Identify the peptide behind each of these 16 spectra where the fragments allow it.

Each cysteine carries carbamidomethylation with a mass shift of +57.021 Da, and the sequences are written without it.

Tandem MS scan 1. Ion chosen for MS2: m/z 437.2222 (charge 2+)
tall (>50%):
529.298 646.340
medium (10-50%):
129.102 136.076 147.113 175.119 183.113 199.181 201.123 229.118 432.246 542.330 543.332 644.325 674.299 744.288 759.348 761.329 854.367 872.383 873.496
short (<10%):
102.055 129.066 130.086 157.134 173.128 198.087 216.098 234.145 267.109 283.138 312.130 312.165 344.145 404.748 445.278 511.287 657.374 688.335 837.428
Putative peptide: LDDPPSTK as its M+1 isotope
Conf.: confident, 99%
Other contenders: none close
Fragment assignments: 129.102 -> y(1)-H2O, 130.086 -> y(1)-NH3, 147.113 -> y(1), 201.123 -> a(2), 229.118 -> b(2), 344.145 -> b(3), 432.246 -> y(4), 511.287 -> y(5)-H2O, 529.298 -> y(5), 644.325 -> y(6), 759.348 -> y(7)

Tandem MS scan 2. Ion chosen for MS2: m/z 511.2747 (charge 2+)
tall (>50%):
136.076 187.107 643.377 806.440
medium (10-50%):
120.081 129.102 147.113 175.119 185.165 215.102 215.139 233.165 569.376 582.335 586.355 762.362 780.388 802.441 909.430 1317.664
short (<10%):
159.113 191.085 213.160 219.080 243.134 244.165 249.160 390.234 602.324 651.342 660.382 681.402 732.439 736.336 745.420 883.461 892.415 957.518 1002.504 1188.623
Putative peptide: DVYGPVTAAK as its M+1 isotope
Conf.: confident, 99%
Other contenders: none close
Fragment assignments: 129.102 -> y(1)-H2O, 136.076 -> Imm-Y, 147.113 -> y(1), 187.107 -> a(2), 215.102 -> b(2), 390.234 -> y(4), 586.355 -> y(6), 643.377 -> y(7), 806.440 -> y(8)

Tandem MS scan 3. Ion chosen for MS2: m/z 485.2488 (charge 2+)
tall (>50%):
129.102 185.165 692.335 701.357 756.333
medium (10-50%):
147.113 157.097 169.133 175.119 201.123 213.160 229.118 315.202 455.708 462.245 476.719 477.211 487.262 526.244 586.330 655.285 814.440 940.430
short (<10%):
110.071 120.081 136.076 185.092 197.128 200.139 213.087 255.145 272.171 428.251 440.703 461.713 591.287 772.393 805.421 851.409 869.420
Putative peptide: VITEFGM(+15.99)R as its M+1 isotope
Conf.: confident, 99%
Other contenders: none close
Fragment assignments: 120.081 -> Imm-F, 175.119 -> y(1), 185.165 -> a(2), 213.160 -> b(2), 462.245 -> y(4)-CH4SO, 526.244 -> y(4), 591.287 -> y(5)-CH4SO, 655.285 -> y(5), 692.335 -> y(6)-CH4SO, 756.333 -> y(6), 805.421 -> y(7)-CH4SO, 851.409 -> y(7)-H2O, 869.420 -> y(7)

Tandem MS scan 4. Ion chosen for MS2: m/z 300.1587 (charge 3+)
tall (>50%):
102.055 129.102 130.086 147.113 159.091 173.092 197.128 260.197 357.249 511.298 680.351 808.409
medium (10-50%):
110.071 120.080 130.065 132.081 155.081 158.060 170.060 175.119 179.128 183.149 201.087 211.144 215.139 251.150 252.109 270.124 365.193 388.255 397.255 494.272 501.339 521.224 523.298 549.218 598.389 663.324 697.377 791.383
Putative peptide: AEWNHIK as its M+1 isotope
Conf.: confident, 99%
Other contenders: none close
Fragment assignments: 102.055 -> Imm-E, 110.071 -> Imm-H, 129.102 -> y(1)-H2O, 130.086 -> y(1)-NH3, 147.113 -> y(1), 159.091 -> Imm-W, 173.092 -> a(2), 201.087 -> b(2), 251.150 -> int(HI), 252.109 -> int(NH), 260.197 -> y(2), 365.193 -> int(NHI), 397.255 -> y(3), 494.272 -> y(4)-NH3, 511.298 -> y(4), 680.351 -> y(5)-NH3, 697.377 -> y(5), 808.409 -> y(6)-H2O

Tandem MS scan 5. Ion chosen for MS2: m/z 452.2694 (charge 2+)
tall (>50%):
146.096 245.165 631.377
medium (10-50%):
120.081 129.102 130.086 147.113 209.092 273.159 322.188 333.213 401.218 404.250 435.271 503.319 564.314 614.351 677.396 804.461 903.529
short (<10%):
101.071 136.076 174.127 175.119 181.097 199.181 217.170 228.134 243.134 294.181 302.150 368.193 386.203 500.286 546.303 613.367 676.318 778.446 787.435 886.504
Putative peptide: (+26.02)-VFQVASVK
Conf.: tentative, 55%
Other contenders: none close
Fragment assignments: 101.071 -> Imm-Q, 120.081 -> Imm-F, 129.102 -> y(1)-H2O, 130.086 -> y(1)-NH3, 147.113 -> y(1), 228.134 -> int(QV), 245.165 -> a(2), 273.159 -> b(2), 333.213 -> y(3), 386.203 -> int(QVAS), 401.218 -> b(3), 404.250 -> y(4), 500.286 -> b(4), 503.319 -> y(5), 613.367 -> y(6)-H2O, 614.351 -> y(6)-NH3, 631.377 -> y(6), 778.446 -> y(7), 903.529 -> precursor

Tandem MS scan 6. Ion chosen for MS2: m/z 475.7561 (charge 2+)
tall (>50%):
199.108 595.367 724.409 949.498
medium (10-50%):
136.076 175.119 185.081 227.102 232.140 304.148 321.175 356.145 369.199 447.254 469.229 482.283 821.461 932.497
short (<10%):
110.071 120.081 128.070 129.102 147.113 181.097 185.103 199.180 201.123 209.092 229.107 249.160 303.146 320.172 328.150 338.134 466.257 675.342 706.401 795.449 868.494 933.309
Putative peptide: (+26.02)-EAELIHGR
Conf.: fairly confident, 85%
Other contenders: none close
Error: -0.5 ppm
Fragment assignments: 110.071 -> Imm-H, 128.070 -> a(1), 175.119 -> y(1), 199.108 -> a(2), 209.092 -> b(2)-H2O, 227.102 -> b(2), 232.140 -> y(2), 328.150 -> a(3), 338.134 -> b(3)-H2O, 356.145 -> b(3), 369.199 -> y(3), 469.229 -> b(4), 482.283 -> y(4), 595.367 -> y(5), 706.401 -> y(6)-H2O, 724.409 -> y(6), 795.449 -> y(7)

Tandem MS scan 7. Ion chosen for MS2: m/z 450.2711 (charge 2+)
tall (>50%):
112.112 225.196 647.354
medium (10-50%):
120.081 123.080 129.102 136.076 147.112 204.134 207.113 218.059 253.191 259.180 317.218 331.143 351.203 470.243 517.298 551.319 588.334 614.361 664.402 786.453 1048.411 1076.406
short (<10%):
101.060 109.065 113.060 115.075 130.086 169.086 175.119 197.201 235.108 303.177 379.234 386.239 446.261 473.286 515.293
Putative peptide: (+26.02)-IIGCIIGK
Conf.: tentative, 40%
Other contenders: none close
Fragment assignments: 112.112 -> a(1), 129.102 -> y(1)-H2O, 130.086 -> y(1)-NH3, 147.112 -> y(1), 204.134 -> y(2), 218.059 -> int(GC), 225.196 -> a(2), 253.191 -> b(2), 317.218 -> y(3), 331.143 -> int(IGC), 470.243 -> b(4), 647.354 -> y(6)

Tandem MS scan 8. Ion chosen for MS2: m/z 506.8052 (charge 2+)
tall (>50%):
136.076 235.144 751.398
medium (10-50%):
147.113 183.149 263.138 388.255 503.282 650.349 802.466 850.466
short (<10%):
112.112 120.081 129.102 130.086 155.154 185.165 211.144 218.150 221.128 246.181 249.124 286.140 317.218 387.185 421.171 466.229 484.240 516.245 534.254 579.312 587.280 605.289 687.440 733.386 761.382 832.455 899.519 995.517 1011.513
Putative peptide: (+26.02)-LADGTLVAVK
Conf.: leaning, 70%
Other contenders: none close
Fragment assignments: 112.112 -> a(1), 129.102 -> y(1)-H2O, 130.086 -> y(1)-NH3, 147.113 -> y(1), 183.149 -> a(2), 211.144 -> b(2), 246.181 -> y(2), 317.218 -> y(3), 466.229 -> b(5)-H2O, 484.240 -> b(5), 579.312 -> b(6)-H2O, 687.440 -> y(7), 802.466 -> y(8)

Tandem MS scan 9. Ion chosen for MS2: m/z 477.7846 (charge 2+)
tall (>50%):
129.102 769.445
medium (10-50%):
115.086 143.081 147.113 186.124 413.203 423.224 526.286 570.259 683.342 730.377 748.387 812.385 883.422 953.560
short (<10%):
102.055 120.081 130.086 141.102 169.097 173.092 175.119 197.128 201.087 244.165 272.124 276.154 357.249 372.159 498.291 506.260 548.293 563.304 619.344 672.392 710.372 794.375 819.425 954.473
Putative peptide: GKPSLDLPK
Conf.: confident, 99%
Other contenders: none close
Error: +0.1 ppm | Peptide ends: one end was not made by the enzyme
Fragment assignments: 129.102 -> y(1)-H2O, 130.086 -> y(1)-NH3, 147.113 -> y(1), 169.097 -> b(2)-NH3, 186.124 -> b(2), 244.165 -> y(2), 357.249 -> y(3), 413.203 -> int(PSLD), 526.286 -> int(PSLDL), 672.392 -> y(6), 769.445 -> y(7)

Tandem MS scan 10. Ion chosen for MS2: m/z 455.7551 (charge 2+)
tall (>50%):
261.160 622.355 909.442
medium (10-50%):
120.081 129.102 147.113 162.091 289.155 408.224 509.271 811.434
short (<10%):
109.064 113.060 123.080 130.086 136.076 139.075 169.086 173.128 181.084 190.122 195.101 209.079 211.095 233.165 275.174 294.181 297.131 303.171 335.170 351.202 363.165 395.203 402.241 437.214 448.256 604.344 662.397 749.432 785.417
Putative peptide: (+26.02)-VYLTGGFK
Conf.: leaning, 70%
Other contenders: none close
Fragment assignments: 120.081 -> Imm-F, 129.102 -> y(1)-H2O, 130.086 -> y(1)-NH3, 136.076 -> Imm-Y, 147.113 -> y(1), 261.160 -> a(2), 289.155 -> b(2), 294.181 -> y(2), 303.171 -> y(6)-NH3^2, 351.202 -> y(3), 363.165 -> int(TGGF), 402.241 -> b(3), 408.224 -> y(4), 509.271 -> y(5), 604.344 -> y(6)-H2O, 622.355 -> y(6), 785.417 -> y(7)

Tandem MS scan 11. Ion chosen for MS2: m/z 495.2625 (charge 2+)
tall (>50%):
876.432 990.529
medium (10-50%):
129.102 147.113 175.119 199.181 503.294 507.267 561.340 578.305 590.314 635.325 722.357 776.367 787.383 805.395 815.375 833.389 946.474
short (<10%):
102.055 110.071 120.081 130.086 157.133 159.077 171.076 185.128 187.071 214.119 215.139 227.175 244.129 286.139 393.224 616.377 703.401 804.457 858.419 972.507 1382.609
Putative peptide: LAT(-18.01)SGANFAR
Conf.: fairly confident, 90%
Other contenders: none close
Error: +1.4 ppm
Fragment assignments: 120.081 -> Imm-F, 157.133 -> a(2), 171.076 -> int(T(-18.01)S), 175.119 -> y(1), 185.128 -> b(2), 393.224 -> y(3), 507.267 -> y(4), 578.305 -> y(5), 635.325 -> y(6), 722.357 -> y(7), 787.383 -> y(8)-H2O, 805.395 -> y(8), 858.419 -> y(9)-H2O, 876.432 -> y(9)

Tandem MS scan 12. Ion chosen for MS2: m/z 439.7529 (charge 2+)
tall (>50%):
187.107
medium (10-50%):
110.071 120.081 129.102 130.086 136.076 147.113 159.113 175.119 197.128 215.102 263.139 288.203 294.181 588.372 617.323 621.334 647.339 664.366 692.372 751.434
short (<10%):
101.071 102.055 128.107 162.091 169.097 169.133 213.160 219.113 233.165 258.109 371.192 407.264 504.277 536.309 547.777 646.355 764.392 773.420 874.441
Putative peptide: (+26.02)-TYTQLVK
Conf.: tentative, 40%
Other contenders: none close
Fragment assignments: 101.071 -> Imm-Q, 129.102 -> y(1)-H2O, 130.086 -> y(1)-NH3, 136.076 -> Imm-Y, 147.113 -> y(1), 263.139 -> a(2), 588.372 -> y(5), 751.434 -> y(6)

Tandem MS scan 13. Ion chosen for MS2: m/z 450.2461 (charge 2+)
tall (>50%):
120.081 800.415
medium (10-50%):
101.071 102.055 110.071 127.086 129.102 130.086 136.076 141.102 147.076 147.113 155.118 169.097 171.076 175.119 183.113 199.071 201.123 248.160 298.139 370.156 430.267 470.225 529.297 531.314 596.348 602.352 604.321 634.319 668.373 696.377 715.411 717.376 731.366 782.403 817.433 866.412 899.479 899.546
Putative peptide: no reliable match

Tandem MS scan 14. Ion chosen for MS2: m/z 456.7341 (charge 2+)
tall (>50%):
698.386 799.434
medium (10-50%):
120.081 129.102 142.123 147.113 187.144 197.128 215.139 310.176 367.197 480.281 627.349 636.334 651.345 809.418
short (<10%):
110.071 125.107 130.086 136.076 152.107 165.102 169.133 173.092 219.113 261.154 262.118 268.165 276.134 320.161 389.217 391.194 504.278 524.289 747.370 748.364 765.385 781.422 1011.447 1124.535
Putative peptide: FQLDFNK as its M+1 isotope
Conf.: tentative, 60%
Other contenders: none close
Fragment assignments: 120.081 -> Imm-F, 129.102 -> y(1)-H2O, 130.086 -> y(1)-NH3, 147.113 -> y(1), 261.154 -> y(2), 276.134 -> b(2), 389.217 -> b(3), 391.194 -> y(3)-NH3, 636.334 -> y(5), 747.370 -> y(6)-NH3

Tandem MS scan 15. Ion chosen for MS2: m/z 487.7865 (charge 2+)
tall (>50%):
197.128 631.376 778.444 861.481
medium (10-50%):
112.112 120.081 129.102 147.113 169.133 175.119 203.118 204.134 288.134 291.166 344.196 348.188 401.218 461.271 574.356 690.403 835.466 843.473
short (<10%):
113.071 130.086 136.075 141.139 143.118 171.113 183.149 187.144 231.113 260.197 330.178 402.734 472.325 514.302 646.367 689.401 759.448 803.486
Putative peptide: (+26.02)-LGFGLLGSGK
Conf.: leaning, 80%
Other contenders: none close
Fragment assignments: 112.112 -> a(1), 120.081 -> Imm-F, 129.102 -> y(1)-H2O, 130.086 -> y(1)-NH3, 143.118 -> int(GL-CO), 147.113 -> y(1), 169.133 -> a(2), 171.113 -> int(GL), 197.128 -> b(2), 204.134 -> y(2), 291.166 -> y(3), 330.178 -> y(4)-H2O, 344.196 -> b(3), 348.188 -> y(4), 401.218 -> b(4), 461.271 -> y(5), 514.302 -> b(5), 574.356 -> y(6), 631.376 -> y(7), 778.444 -> y(8), 835.466 -> y(9)

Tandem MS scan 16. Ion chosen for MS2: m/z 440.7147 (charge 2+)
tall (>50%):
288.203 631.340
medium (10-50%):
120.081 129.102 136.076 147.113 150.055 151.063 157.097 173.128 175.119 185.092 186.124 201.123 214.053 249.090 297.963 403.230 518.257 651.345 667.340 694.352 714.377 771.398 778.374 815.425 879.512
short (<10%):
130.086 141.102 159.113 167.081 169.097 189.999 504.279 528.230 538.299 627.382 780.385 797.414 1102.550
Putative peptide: TM(+15.99)LDDLR as its M+1 isotope
Conf.: fairly confident, 90%
Other contenders: none close
Fragment assignments: 175.119 -> y(1), 185.092 -> b(2)-CH4SO, 249.090 -> b(2), 288.203 -> y(2), 403.230 -> y(3), 518.257 -> y(4), 528.230 -> b(5)-CH4SO, 631.340 -> y(5), 714.377 -> y(6)-CH4SO, 778.374 -> y(6)

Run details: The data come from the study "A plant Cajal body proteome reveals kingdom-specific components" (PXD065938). The sample under study is from Nicotiana benthamiana. Formaldehyde-fixed leaves; FANS then FAPS of CoilinA-GFP particles, ultracentrifugation; or TurboID biotin labelling with streptavidin enrichment. SDS-PAGE in-gel digestion, C18 StageTips; nanoLC-MS/MS on Exploris 480 (top20 HCD) or Q Exactive HF (top7). Cleaved with trypsin. The software merged each recognised isotope cluster into one peak at charge 1.